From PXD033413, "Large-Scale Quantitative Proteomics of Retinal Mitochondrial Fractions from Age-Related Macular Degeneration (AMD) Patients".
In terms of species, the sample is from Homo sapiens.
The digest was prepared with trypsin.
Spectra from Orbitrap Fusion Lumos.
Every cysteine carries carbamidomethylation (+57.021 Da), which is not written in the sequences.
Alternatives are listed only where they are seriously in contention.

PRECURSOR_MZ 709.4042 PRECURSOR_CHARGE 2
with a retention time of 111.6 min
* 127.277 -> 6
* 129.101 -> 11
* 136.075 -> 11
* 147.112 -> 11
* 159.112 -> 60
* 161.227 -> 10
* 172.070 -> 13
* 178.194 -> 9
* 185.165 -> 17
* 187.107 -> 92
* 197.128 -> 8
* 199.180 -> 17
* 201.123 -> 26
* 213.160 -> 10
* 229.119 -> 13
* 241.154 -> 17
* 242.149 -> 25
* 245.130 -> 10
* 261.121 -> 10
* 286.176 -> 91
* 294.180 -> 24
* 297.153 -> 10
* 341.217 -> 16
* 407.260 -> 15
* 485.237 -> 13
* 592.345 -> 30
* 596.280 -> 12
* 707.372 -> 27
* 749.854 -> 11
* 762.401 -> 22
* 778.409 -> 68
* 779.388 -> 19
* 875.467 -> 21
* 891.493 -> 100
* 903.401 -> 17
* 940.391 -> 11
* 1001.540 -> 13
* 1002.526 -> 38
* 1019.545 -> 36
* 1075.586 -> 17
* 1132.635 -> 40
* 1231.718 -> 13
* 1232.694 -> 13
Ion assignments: y1-H2O at 129.101, y1 at 147.112, a2 at 159.112, int. VL-CO at 185.165, b2 at 187.107, int. VL at 213.160, int. LQ at 242.149, b3 at 286.176, y2 at 294.180, int. VLQ at 341.217, y5 at 592.345, y6 at 707.372, y7 at 778.409, y8 at 891.493, y9-H2O at 1001.540, y9-NH3 at 1002.526, y9 at 1019.545, y10 at 1132.635
Possible peptides: {"SVVLQLADGQIFK": "near certain"}
Modifications: none
Formula: C65H108N16O19
Calculated monoisotopic mass: 1416.7977 Da
Mass error: -2.7 ppm
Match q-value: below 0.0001
Measured neutral mass: 1416.794 Da
Residues the ladder does not order: S1-V2, G9-I11